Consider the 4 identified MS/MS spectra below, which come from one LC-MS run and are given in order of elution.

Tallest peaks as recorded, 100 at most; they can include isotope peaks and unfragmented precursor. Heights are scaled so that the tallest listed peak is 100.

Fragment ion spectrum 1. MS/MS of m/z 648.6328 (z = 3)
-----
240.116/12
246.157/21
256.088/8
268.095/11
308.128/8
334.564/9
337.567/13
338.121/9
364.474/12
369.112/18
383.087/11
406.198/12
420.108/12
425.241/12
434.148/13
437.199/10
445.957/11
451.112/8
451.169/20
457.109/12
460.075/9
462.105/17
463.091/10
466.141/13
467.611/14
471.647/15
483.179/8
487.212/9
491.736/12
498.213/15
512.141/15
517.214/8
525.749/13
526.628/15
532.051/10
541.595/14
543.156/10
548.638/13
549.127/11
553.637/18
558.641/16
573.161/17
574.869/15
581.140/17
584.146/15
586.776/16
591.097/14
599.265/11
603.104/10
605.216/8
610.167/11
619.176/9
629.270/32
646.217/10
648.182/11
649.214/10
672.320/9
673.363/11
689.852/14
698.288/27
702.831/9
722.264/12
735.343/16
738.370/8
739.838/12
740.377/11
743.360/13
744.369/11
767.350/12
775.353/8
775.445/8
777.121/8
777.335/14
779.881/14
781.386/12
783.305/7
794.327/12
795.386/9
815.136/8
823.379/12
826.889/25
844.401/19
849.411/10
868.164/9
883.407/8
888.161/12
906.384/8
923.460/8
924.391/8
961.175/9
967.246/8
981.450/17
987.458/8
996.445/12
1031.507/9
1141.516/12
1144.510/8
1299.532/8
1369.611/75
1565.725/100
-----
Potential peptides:
* AGYSPVLDC(+57.02)HTAHVTC(+57.02)R	99%
Elemental formula: C81H126N26O26S2
Calculated mass: 1942.8778 Da
From protein: Elongation factor 1-alpha (eef1a1l3, A0A8C9ZML3)
Measured neutral mass: 1942.877 Da
Ions assigned: 672.320 y5; 743.360 y6; 744.369 y6 iso1; 826.889 y14 2+; 844.401 y7; 981.450 y8; 1141.516 y9; 1369.611 y11; 1565.725 y13

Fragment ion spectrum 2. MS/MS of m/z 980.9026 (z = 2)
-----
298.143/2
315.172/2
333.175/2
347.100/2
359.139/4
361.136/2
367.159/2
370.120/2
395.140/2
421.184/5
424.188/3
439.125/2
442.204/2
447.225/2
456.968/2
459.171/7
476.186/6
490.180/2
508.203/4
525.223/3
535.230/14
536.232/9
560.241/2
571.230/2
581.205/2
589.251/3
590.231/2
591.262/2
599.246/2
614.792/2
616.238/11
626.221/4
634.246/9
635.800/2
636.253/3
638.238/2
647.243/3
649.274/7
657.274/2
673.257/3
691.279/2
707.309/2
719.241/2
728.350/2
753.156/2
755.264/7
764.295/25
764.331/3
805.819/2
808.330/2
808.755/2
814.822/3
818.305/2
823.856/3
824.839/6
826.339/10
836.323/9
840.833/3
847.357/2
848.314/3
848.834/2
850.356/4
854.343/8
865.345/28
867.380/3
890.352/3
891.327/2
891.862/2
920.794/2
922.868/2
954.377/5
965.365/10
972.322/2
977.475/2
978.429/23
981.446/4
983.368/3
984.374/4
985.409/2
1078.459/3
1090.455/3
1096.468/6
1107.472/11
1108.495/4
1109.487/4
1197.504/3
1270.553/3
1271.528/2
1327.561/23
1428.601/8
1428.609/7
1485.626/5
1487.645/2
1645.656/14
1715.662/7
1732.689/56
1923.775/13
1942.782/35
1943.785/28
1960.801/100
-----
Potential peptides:
* EVSC(+57.02)GTGYELTDNNNC(+57.02)K	99%
Elemental formula: C77H121N23O33S2
Calculated mass: 1959.7939 Da
From protein: Fibulin-1 (fbln1, A0A8D0D4E3)
Measured neutral mass: 1959.791 Da
Ions assigned: 298.143 b3-H2O; 421.184 y3; 476.186 b4; 535.230 y4; 536.232 y4 iso1; 616.238 b6-H2O; 634.246 b6; 649.274 y5; 673.257 b7-H2O; 691.279 b7; 764.295 y6; 814.822 y14-NH3 2+; 826.339 a8; 836.323 b8-H2O; 848.314 y7-NH3; 854.343 b8; 865.345 y7; 965.365 b9-H2O; 978.429 y8; 983.368 b9; 1078.459 b10-H2O; 1090.455 y9-NH3; 1096.468 b10; 1107.472 y9; 1197.504 b11; 1270.553 y10; 1327.561 y11; 1428.609 y12; 1485.626 y13; 1645.656 y14; 1715.662 y15-NH3; 1732.689 y15; 1960.801 prec

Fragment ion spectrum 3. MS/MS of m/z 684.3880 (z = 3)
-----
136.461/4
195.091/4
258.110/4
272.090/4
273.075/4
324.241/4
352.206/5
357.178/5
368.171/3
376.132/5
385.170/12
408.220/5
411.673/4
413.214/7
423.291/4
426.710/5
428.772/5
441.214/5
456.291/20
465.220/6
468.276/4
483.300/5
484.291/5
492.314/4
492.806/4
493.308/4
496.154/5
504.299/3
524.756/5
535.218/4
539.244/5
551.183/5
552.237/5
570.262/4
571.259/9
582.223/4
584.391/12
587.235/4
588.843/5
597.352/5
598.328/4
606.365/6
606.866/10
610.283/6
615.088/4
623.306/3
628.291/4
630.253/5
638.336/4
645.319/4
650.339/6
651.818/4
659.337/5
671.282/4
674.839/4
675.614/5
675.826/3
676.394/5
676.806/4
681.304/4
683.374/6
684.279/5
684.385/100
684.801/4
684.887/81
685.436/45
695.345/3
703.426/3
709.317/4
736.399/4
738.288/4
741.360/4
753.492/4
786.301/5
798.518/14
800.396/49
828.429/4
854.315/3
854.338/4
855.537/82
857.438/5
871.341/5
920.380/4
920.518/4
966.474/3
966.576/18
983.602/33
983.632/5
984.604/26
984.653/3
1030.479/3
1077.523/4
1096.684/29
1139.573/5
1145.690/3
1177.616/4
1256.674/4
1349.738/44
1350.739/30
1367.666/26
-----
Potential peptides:
* (+42.01)-RSGINRDNIQGITKPAIR	90%
Elemental formula: C86H151N31O27
Calculated mass: 2050.1396 Da
From protein: Histone H4 (A0A8C1N6S1)
Measured neutral mass: 2050.142 Da
Ions assigned: 413.214 int(NIQG); 456.291 y4; 483.300 y9-H2O 2+; 584.391 y5; 597.352 y11-NH3 2+; 684.385 prec 3+; 798.518 y7; 855.537 y8; 966.576 y9-NH3; 983.602 y9; 984.604 y9 iso1; 1096.684 y10

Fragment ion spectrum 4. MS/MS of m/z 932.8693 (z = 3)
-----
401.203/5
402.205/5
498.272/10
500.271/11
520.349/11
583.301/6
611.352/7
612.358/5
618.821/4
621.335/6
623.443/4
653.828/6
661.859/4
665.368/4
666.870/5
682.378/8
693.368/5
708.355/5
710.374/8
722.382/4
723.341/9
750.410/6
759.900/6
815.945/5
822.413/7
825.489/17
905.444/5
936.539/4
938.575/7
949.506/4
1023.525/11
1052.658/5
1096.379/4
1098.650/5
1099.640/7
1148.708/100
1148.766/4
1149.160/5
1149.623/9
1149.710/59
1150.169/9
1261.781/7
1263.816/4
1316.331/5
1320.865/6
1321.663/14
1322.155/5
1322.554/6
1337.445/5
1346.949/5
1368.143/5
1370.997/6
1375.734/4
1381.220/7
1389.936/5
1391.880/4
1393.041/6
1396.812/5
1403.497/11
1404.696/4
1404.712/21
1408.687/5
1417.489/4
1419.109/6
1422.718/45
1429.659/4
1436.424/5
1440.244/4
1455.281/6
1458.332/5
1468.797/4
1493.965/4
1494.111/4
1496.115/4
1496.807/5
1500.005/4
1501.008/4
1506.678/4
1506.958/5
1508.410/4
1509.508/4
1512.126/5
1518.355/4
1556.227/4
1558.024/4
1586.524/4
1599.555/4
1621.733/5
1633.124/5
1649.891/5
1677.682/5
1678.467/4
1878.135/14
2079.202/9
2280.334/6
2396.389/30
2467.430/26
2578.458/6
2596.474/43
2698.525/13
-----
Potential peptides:
* VTEAVTVQVGHAETLLPLLTLLGFFK	99%
Elemental formula: C132H214N30O36
Calculated mass: 2795.5837 Da
From protein: Multiple inositol polyphosphate phosphatase 1 (LOC116055165, A0A8C9ZC02)
Measured neutral mass: 2795.586 Da
Ions assigned: 401.203 b4; 498.272 y4; 500.271 b5; 583.301 b6-H2O; 611.352 y5; 612.358 y5 iso1; 682.378 b7-H2O; 759.900 b15-NH3 2+; 815.945 b16-H2O 2+; 825.489 y7; 938.575 y8; 1098.650 y20 2+; 1148.708 y10; 1149.160 y21 2+; 1150.169 b22 2+; 1261.781 y11; 1321.663 b13; 1404.712 b14-H2O; 1422.718 b14; 2079.202 y19-H2O; 2396.389 y22; 2467.430 y23; 2578.458 y24-H2O; 2596.474 y24

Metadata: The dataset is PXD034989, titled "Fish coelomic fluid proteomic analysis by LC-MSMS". Enzyme: trypsin. Tandem mass spectra were obtained on timsTOF Pro.